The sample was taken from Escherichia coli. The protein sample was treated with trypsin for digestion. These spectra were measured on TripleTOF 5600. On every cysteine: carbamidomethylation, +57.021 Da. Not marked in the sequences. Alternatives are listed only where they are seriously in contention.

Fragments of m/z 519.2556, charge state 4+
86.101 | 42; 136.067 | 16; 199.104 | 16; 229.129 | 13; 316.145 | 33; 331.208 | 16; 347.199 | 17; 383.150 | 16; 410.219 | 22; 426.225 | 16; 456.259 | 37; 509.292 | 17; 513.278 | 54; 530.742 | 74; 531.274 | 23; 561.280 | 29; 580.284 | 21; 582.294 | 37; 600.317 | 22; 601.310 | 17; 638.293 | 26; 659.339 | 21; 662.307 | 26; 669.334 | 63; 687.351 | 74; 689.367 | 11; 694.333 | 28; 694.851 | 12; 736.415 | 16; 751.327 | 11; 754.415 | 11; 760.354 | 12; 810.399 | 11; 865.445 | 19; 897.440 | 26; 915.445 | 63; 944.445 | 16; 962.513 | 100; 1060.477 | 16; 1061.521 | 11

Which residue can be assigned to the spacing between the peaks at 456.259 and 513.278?
The step is 57.019; glycine (G) has residue mass 57.021 and matches it.

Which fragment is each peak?
1060.477 -> y9 | 530.742 -> y9(2+) | 580.284 -> y10(2+) | 694.333 -> y12(2+) | 456.259 -> b4 | 513.278 -> b5 | 600.317 -> b6 | 687.351 -> b7 | 915.445 -> b9 | 410.219 -> y4-H3PO4 | 509.292 -> y5-H3PO4 | 736.415 -> y7-H3PO4 | 865.445 -> y8-H3PO4 | 962.513 -> y9-H3PO4 | 582.294 -> b6-H2O | 669.334 -> b7-H2O | 897.440 -> b9-H2O

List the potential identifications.
RGIEGSSLDVPENIVHS[Phospho]GK
ID confidence: high, 99%
Competing matches: none

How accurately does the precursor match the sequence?
Error +2.0 ppm vs. calculated m/z 519.2546.

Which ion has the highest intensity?
At m/z 962.513 the ion is y9-H3PO4, which denotes the last 9 residues (PENIVHSGK), charge 1+ after loss of phosphoric acid.

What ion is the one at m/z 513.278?
What appears at m/z 513.278 is b5, namely the first 5 residues (RGIEG), charge 1+.

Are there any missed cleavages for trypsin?
Number missed: 1, directly after R1.